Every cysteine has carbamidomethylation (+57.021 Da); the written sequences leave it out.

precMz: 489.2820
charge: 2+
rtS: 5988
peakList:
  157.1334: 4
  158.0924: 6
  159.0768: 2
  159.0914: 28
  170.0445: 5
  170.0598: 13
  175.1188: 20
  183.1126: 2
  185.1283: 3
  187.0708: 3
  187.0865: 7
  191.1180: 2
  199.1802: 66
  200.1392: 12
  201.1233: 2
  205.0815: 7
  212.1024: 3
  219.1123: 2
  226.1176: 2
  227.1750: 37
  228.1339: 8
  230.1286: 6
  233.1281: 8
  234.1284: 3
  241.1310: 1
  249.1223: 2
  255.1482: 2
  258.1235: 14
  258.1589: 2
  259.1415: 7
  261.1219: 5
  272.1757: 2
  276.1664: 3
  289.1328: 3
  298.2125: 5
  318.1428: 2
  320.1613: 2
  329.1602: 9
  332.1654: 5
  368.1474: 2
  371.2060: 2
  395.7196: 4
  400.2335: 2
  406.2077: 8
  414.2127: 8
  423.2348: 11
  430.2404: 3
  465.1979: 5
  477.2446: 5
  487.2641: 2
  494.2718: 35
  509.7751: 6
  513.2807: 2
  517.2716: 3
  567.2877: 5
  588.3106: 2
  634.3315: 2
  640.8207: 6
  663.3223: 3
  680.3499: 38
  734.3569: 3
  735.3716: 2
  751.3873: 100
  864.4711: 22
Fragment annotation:
- 175.12: y1
- 276.17: y2
- 423.23: y3
- 494.27: y4
- 680.35: y5
- 751.39: y6
- 864.47: y7
- 227.18: b2
- 298.21: b3
- 158.09: y1-NH3
- 258.16: y2-H2O
- 259.14: y2-NH3
- 406.21: y3-NH3
- 477.24: y4-NH3
- 663.32: y5-NH3
- 332.17: y5-NH3++
- 734.36: y6-NH3
- 199.18: a2
- 157.13: internal-LA-CO
- 185.13: internal-LA
- 191.12: internal-AF-CO
- 219.11: internal-AF
- 230.13: internal-AW-CO
- 249.12: internal-FT
- 258.12: internal-AW
- 320.16: internal-AFT
- 329.16: internal-AWA
- 371.21: internal-LAW
- 159.09: Imm-W
Proposed peptide: ILAWAFTR
ID confidence: 0.99
Modifications: none; Formula: C48H72N12O10; Calculated monoisotopic mass: 976.5494 Da; Mass error: +0.0 ppm; Share of listed intensity explained: 76%; Source protein: Putative zinc ribbon domain-containing protein (SPO0961, Q5LUU1); Residues: 67-74; Observed mass: 976.549 Da

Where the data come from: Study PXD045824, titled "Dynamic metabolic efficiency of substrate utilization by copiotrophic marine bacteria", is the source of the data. The study's record names Alteromonas macleodii and Ruegeria pomeroyi DSS-3. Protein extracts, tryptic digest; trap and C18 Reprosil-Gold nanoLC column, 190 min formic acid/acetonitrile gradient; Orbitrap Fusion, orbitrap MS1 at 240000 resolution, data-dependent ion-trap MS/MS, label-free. Sample details: strain: DSS-3; material: cells; medium: glucose + acetate. The peptides come from proteins digested with trypsin. Spectra from Orbitrap Fusion.